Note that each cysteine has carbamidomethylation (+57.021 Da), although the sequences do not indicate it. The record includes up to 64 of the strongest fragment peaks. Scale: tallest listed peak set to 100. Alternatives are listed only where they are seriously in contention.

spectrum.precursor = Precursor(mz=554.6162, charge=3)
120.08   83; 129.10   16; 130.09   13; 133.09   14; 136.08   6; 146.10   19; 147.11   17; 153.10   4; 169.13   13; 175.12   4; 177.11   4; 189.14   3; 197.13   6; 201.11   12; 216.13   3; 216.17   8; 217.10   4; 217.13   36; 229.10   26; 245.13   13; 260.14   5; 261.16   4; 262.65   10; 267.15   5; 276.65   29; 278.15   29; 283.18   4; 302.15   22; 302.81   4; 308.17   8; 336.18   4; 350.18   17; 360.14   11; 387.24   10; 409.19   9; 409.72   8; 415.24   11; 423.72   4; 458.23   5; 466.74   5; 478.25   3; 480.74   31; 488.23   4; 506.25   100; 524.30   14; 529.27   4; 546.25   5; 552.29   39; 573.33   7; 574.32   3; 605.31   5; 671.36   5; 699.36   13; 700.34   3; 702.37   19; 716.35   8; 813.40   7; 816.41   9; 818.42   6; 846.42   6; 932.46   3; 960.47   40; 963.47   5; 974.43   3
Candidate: (+26)-FAGLHFFNPVPMMK, 90%
Modifications: an acetaldehyde adduct on the N-terminus
Theoretical neutral mass: 1660.8258 Da
Share of listed intensity explained: 83%
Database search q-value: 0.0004
From protein: Hydroxyacyl-coenzyme A dehydrogenase, mitochondrial (Hadh, Q61425)
Position in protein: 166-179
Organism: Mus musculus
Observed mass: 1660.827 Da
Labelled peaks:
ion	m/z
y4	506.25
imm(F)	120.08
b8	960.47
b5	552.29
a2	217.13
b8++	480.74
y2	278.15
b5++	276.65
int PM	229.10
b3	302.15
y6	702.37
a1	146.10
b6++	350.18
y1	147.11
y1-H2O	129.10
a5	524.30
y1-NH3	130.09
int PV-CO	169.13
b2	245.13
b6	699.36
int PM-CO	201.11
int PMM	360.14
b4	415.24
a4	387.24
y7	816.41
y3	409.19
int GLH	308.17
b7	846.42
int PV	197.13
y8	963.47
y2-H2O	260.14
a6	671.36
y5	605.31
y4-H2O	488.23
b7++	423.72
b9++	529.27

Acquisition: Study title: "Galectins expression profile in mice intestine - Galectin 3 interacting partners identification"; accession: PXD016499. Sample organism: Mus musculus. Sample details: strain: C57BL/6; material: jejunum enterocytes. Protease for the digest: trypsin. Fragmentation: HCD.